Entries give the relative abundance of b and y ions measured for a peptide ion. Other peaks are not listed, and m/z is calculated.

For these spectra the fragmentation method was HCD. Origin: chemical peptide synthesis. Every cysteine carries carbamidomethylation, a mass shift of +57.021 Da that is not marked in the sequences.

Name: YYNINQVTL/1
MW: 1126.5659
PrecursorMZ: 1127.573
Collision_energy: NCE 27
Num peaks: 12
233.150 43 y2
327.134 219 b2
332.218 26 y3
441.177 999 b3
460.277 80 y4
554.261 446 b4
574.320 99 y5
668.304 404 b5
796.362 655 b6
801.446 22 y7
895.431 617 b7
996.479 154 b8

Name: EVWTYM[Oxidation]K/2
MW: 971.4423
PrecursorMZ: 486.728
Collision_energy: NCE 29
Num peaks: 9
147.113 221 y1
229.118 212 b2
294.148 494 y2
372.673 171 y5++
415.198 48 b3
457.212 679 y3
558.259 999 y4
679.309 51 b5
744.339 705 y5

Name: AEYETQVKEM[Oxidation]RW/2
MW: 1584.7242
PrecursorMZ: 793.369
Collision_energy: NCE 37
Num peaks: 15
201.087 999 b2
361.198 158 y2
364.150 431 b3
493.193 150 b4
508.234 272 y3
547.277 165 y8++
594.241 74 b5
637.276 295 y4
693.330 119 y10++
722.299 90 b6
765.371 517 y5
864.440 410 y6
992.498 183 y7
1093.546 308 y8
1222.589 156 y9

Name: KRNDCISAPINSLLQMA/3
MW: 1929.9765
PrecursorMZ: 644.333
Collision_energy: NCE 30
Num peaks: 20
221.095 512 y2
349.154 121 y3
462.238 40 y4
473.232 97 b8++
514.273 49 b4
521.759 54 b9++
578.301 165 b10++
635.322 319 b11++
662.354 33 y6
678.838 753 b12++
735.380 999 b13++
787.388 53 b6
791.922 507 b14++
855.951 785 b15++
874.420 38 b7
889.481 32 y8
921.472 28 b16++
945.457 153 b8
986.534 24 y9
1155.594 21 b10

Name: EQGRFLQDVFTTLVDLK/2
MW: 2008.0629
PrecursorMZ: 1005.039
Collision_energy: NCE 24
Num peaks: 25
147.113 679 y1
260.197 999 y2
375.224 423 y3
474.292 249 y4
587.376 121 y5
610.807 130 b10++
711.854 147 b12++
768.396 132 b13++
817.930 149 b14++
875.444 431 b15++
876.488 161 y15++
931.986 280 b16++
936.540 169 y8
940.517 589 y16++
974.469 688 b8
1035.609 261 y9
1073.537 261 b9
1220.606 232 b10
1321.654 192 b11
1391.778 181 y12
1422.701 168 b12
1535.785 211 b13
1634.854 219 b14
1749.881 570 b15
1862.965 171 b16

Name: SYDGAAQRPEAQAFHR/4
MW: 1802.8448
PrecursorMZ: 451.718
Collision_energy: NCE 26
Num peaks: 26
156.593 4 y2++
175.119 74 y1
230.127 29 y3++
251.103 190 b2
265.645 36 y4++
312.178 57 y2
329.675 30 y5++
365.193 28 y6++
366.130 37 b3
437.562 108 y11+++
459.246 145 y3
461.241 121 y12+++
478.241 36 y8++
480.248 152 y13+++
518.590 218 y14+++
530.283 228 y4
556.291 184 y9++
620.321 590 y10++
655.839 999 y11++
658.342 56 y5
691.358 289 y12++
719.869 184 y13++
729.379 48 y6
777.382 72 y14++
858.422 8 y7
955.474 47 y8

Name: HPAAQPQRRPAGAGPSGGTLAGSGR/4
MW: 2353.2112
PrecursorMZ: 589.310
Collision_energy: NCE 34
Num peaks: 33
175.119 13 y1
224.119 6 y5++
232.140 4 y2
235.119 59 b2
280.661 12 y6++
319.172 13 y3
376.194 153 y4
377.193 26 b4
447.231 216 y5
465.917 8 b14+++
480.249 5 y11++
527.278 8 b16+++
544.278 13 y13++
560.315 65 y6
565.292 13 b18+++
598.975 49 b19+++
636.670 20 b20+++
661.363 20 y7
683.695 8 y22+++
698.371 20 b14++
707.374 117 y23+++
708.367 30 b23+++
718.384 12 y8
739.725 999 y24+++
775.406 20 y9
818.924 11 b17++
847.435 36 b18++
862.438 18 y10
876.964 8 y19++
886.464 15 b8
897.959 55 b19++
954.501 14 b20++
959.490 8 y11

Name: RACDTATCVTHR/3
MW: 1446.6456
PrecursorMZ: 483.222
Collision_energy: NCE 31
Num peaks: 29
156.593 41 y2++
175.119 407 y1
194.592 22 b3++
207.116 83 y3++
228.146 37 b2
252.105 29 b4++
256.651 69 y4++
302.629 177 b5++
312.178 191 y2
336.666 248 y5++
338.148 68 b6++
387.190 334 y6++
388.176 157 b3
388.671 148 b7++
413.226 999 y3
422.708 44 y7++
473.232 47 y8++
503.203 445 b4
512.294 808 y4
604.251 558 b5
646.280 34 y11++
672.325 911 y5
675.288 873 b6
773.372 614 y6
776.336 271 b7
844.409 98 y7
936.366 153 b8
1035.435 30 b9
1136.482 28 b10

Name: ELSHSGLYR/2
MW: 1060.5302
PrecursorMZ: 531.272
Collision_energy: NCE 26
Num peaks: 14
175.119 95 y1
243.134 137 b2
338.182 76 y2
366.693 402 y6++
410.209 999 y7++
451.266 19 y3
466.751 209 y8++
508.288 265 y4
554.257 60 b5
595.320 665 y5
724.362 37 b7
732.379 235 y6
819.411 585 y7
887.426 40 b8

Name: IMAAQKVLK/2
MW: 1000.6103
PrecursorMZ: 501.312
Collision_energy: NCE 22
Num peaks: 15
147.113 152 y1
245.132 401 b2
260.197 75 y2
316.169 99 b3
359.265 22 y3
379.250 309 y7++
387.206 32 b4
444.770 405 y8++
487.360 29 y4
515.265 15 b5
615.419 79 y5
686.456 160 y6
757.493 999 y7
855.512 96 b8
888.534 149 y8

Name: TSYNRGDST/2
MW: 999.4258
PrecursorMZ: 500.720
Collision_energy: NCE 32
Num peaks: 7
120.066 368 y1
189.087 502 b2
649.290 412 y6
794.343 370 b7
812.353 999 y7
881.375 226 b8
899.385 528 y8

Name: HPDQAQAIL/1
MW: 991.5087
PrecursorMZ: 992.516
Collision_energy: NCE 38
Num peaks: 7
235.119 999 b2
350.146 76 b3
478.204 166 b4
549.242 85 b5
677.300 90 b6
748.337 91 b7
861.421 51 b8

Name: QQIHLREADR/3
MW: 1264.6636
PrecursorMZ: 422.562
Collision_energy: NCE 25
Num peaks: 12
175.119 203 y1
257.124 57 b2
290.146 7 y2
323.667 179 y5++
361.183 38 y3
370.208 15 b3
380.209 588 y6++
448.738 999 y7++
505.281 938 y8++
546.283 45 b9++
569.310 231 y9++
646.327 165 y5

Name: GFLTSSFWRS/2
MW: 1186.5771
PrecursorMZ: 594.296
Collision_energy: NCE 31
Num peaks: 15
205.097 392 b2
262.151 67 y2
318.181 166 b3
419.229 89 b4
435.709 11 y7++
448.230 116 y3
492.251 9 y8++
506.261 4 b5
541.775 4 b9++
593.293 3 b6
595.299 143 y4
682.331 322 y5
769.363 713 y6
870.410 999 y7
983.495 259 y8